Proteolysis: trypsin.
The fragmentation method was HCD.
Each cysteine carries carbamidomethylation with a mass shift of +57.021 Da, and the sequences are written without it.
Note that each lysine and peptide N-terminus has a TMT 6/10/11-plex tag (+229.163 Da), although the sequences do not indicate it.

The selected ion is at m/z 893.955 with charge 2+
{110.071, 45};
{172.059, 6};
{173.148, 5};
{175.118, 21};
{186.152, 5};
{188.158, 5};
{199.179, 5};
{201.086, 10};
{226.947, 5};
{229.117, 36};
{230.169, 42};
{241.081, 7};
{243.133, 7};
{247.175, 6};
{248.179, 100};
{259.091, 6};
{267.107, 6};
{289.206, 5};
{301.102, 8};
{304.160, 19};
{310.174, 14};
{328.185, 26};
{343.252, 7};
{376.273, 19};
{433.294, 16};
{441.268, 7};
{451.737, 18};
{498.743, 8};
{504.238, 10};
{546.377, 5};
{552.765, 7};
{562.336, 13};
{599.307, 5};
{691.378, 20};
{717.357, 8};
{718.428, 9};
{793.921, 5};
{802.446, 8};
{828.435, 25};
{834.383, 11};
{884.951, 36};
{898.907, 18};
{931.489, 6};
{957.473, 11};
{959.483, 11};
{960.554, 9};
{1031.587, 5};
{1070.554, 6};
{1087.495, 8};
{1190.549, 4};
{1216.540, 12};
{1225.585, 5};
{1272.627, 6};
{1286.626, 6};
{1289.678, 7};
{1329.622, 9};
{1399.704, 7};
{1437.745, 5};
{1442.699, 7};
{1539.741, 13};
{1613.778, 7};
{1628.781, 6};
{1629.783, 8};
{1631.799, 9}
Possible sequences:
1) EAEASLEHEEGK (0.99)
Mods: only the fixed ones | Bond coverage: 7 of 11 | Residues the ladder does not order: E1-S5
Matched peaks: 376.273 [y1], 433.294 [y2], 562.336 [y3], 691.378 [y4], 828.435 [y5], 957.473 [y6], 1070.554 [y7], 717.357 [b5], 959.483 [b7], 1225.585 [b9], 931.489 [a7], 884.951 [parent-H2O++], 110.071 [Imm-H], 230.169 [intact tag]